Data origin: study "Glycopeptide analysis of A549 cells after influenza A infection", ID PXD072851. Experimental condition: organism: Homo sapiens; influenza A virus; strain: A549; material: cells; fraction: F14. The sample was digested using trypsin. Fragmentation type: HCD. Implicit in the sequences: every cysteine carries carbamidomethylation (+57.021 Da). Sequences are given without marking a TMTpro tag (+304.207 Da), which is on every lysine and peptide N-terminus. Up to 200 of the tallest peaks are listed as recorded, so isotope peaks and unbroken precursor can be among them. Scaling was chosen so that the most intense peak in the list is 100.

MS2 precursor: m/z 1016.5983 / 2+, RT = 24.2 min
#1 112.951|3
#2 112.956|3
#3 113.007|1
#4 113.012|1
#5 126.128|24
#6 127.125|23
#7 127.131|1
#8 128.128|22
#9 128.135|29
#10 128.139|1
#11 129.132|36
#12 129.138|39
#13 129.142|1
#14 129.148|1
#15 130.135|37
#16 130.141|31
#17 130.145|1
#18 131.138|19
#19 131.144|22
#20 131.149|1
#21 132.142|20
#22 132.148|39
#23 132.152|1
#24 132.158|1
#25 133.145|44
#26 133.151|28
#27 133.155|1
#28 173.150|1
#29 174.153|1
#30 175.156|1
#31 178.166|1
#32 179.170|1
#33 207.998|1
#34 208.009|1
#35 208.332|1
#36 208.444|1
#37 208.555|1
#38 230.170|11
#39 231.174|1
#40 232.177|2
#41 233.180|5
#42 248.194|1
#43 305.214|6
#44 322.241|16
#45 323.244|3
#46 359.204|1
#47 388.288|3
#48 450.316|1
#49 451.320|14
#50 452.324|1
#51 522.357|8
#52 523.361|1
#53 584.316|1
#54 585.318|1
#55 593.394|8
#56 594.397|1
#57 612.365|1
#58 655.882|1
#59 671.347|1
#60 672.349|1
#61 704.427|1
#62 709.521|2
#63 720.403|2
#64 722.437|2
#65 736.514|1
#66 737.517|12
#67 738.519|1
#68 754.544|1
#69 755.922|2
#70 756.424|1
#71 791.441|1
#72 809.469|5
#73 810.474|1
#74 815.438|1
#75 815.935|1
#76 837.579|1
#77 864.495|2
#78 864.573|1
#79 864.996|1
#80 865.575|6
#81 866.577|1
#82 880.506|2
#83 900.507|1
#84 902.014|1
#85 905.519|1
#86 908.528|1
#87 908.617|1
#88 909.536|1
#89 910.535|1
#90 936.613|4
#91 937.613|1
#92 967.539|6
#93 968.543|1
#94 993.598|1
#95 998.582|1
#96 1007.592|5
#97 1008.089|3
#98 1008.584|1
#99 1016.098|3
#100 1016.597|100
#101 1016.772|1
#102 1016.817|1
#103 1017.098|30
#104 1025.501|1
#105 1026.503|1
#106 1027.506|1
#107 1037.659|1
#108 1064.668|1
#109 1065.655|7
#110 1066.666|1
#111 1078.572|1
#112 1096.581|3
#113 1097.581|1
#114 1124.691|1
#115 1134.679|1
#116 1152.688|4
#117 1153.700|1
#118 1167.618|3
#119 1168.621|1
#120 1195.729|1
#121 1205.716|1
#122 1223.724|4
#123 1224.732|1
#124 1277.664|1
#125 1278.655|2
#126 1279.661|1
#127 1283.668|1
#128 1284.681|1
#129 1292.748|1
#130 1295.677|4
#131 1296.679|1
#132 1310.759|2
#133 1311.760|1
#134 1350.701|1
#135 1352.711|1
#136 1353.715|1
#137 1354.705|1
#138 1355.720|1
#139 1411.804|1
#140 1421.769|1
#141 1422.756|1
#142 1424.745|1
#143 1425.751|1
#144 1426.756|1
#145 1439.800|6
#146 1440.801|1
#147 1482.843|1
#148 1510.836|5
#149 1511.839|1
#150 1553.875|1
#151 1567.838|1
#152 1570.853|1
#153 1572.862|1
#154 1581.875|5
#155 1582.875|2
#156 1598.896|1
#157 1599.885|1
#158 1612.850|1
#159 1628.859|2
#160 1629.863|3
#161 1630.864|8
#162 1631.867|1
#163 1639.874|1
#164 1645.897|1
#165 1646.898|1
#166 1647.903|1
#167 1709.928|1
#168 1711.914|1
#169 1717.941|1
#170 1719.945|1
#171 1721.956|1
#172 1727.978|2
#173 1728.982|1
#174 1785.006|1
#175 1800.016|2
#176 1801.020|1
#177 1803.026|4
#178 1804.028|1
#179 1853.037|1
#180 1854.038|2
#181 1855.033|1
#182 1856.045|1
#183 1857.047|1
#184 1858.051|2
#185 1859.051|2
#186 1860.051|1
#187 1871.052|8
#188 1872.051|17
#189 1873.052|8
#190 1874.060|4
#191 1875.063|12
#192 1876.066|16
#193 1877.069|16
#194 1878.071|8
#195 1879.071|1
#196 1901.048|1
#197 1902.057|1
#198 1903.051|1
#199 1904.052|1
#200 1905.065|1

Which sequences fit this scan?
- KQAESASEAAK - confident, 99%

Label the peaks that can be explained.
m/z 1016.597: parent 2+
m/z 133.145: reporter ion
m/z 132.148: reporter ion
m/z 129.138: reporter ion
m/z 130.135: reporter ion
m/z 129.132: reporter ion
m/z 130.141: reporter ion
m/z 1017.098: parent 2+ M+1
m/z 128.135: reporter ion
m/z 133.151: reporter ion
m/z 126.128: reporter ion
m/z 127.125: reporter ion
m/z 128.128: reporter ion
m/z 131.144: reporter ion
m/z 132.142: reporter ion
m/z 131.138: reporter ion
m/z 451.320: y1
m/z 737.517: b1
m/z 522.357: y2
m/z 593.394: y3
m/z 1065.655: b4
m/z 865.575: b2
m/z 967.539: y7
m/z 305.214: cleaved tag
m/z 1439.800: b8
m/z 1510.836: b9
m/z 1581.875: b10
m/z 1007.592: parent-H2O 2+
m/z 809.469: y5
m/z 936.613: b3
m/z 1223.724: b6
m/z 1295.677: y10
m/z 1152.688: b5
m/z 1167.618: y9
m/z 1008.089: parent-H2O 2+ M+1
m/z 1096.581: y8
m/z 722.437: y4
m/z 880.506: y6
m/z 755.922: b9 2+
m/z 1310.759: b7
m/z 709.521: a1
m/z 720.403: b8 2+
m/z 1278.655: y10-NH3
m/z 1582.875: b10 M+1
m/z 791.441: b10 2+
m/z 1440.801: b8 M+1
m/z 127.131: reporter ion
m/z 1037.659: a4
m/z 1511.839: b9 M+1
m/z 738.519: b1 M+1
m/z 837.579: a2
m/z 908.617: a3
m/z 1195.729: a6
m/z 452.324: y1 M+1
m/z 1296.679: y10 M+1
m/z 968.543: y7 M+1
m/z 1411.804: a8
m/z 1277.664: y10-H2O
m/z 1066.666: b4 M+1
m/z 1279.661: y10-NH3 M+1
m/z 1205.716: b6-H2O
m/z 132.152: reporter ion
m/z 130.145: reporter ion
m/z 1553.875: a10
m/z 129.142: reporter ion
m/z 133.155: reporter ion
m/z 1224.732: b6 M+1
m/z 704.427: y4-H2O
m/z 1124.691: a5
m/z 1134.679: b5-H2O
m/z 594.397: y3 M+1
m/z 810.474: y5 M+1
m/z 1168.621: y9 M+1
m/z 866.577: b2 M+1
m/z 1078.572: y8-H2O
m/z 584.316: y9 2+
m/z 1482.843: a9
m/z 612.365: b6 2+
m/z 523.361: y2 M+1
m/z 655.882: b7 2+
m/z 1097.581: y8 M+1
m/z 1292.748: b7-H2O
m/z 1008.584: parent-H2O 2+ M+2
m/z 756.424: b9 2+ M+1
m/z 128.139: reporter ion
m/z 1153.700: b5 M+1
m/z 1311.760: b7 M+1
m/z 131.149: reporter ion
m/z 937.613: b3 M+1

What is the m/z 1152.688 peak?
The ion b5 gives the peak at m/z 1152.688; it corresponds to the first 5 residues (KQAES), charge 1+.